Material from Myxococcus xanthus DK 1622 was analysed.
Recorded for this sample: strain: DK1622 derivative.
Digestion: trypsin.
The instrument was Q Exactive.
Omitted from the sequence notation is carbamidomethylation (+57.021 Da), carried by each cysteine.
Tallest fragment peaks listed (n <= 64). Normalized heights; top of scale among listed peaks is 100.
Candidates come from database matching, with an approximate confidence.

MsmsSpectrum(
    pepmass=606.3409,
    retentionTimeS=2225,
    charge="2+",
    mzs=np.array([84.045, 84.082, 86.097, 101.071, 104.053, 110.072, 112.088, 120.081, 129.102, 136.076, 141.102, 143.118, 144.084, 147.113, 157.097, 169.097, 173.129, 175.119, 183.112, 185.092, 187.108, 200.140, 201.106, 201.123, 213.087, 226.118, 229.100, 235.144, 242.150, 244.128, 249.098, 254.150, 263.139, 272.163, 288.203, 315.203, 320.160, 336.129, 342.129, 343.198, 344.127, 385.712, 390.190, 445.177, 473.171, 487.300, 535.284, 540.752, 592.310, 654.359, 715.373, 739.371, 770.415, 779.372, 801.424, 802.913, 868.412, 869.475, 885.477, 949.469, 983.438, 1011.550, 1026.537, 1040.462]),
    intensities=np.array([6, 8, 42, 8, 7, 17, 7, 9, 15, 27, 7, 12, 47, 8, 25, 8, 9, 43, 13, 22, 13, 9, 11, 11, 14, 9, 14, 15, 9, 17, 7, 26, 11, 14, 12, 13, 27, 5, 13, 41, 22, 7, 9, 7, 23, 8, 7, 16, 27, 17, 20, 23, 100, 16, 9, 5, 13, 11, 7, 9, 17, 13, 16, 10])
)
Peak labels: y1 175.119 | y5 487.300 | y8 770.415 | y8^2 385.712 | y11 1011.550 | b2 201.123 | b3 272.163 | b4 343.198 | b2-H2O 183.112 | b3-H2O 254.150 | a2 173.129 | a4 315.203 | internal TAA-H2O 226.118 | internal AAV 242.150 | internal TAA 244.128 | imm(E-H2O) 84.045 | imm(R-NH3) 112.088
Peptide call: VTAAVPGEGVVGR [confident, 99%]
Calculated mass: 1210.6670 Da
Share of listed intensity explained: 33%
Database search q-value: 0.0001
Protein: histidine kinase (MXAN_3290, Q1D784)
Organism: Myxococcus xanthus
Order taken from the database: V1-T2, P6-E8, G9-G12